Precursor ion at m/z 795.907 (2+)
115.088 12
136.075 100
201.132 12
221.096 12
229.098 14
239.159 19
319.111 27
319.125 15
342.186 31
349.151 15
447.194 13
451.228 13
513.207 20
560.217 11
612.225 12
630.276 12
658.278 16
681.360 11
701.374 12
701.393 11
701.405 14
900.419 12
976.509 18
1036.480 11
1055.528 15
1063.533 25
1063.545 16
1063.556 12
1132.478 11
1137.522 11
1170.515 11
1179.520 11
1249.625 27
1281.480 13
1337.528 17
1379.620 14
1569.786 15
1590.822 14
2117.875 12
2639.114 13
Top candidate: MPLWSSSTPSVGRVS, probability 90%
Theoretical neutral mass: 1589.7872 Da; Intensity explained: 19%; Bonds covered: 5 of 14; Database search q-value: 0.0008; Protein match: Fc receptor-like protein 5 (FCRL5, Q96RD9); Precursor neutral mass: 1589.799 Da; Stretches of unproven order: M1-P2, S6-T8, P9-S15
Assignments: b_3 (342.186) | y_12 (1249.625) | y_11 (1063.533) | y_10 (976.509) | b_2 (229.098) | y_7 (701.393)

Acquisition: Source species: Homo sapiens. Sample details: run type: fraction series; strain: IHW09075; material: HLA-homozygous B lymphoblastoid cells; medium: RPMI with 15% fetal bovine serum and sodium pyruvate; extract: HLA-DQ-bound peptides (SPVL3 antibody affinity eluate); fraction: RP-HPLC fraction 22. Protease treatment was omitted before the peptides were measured. Spectra were acquired on TripleTOF 5600.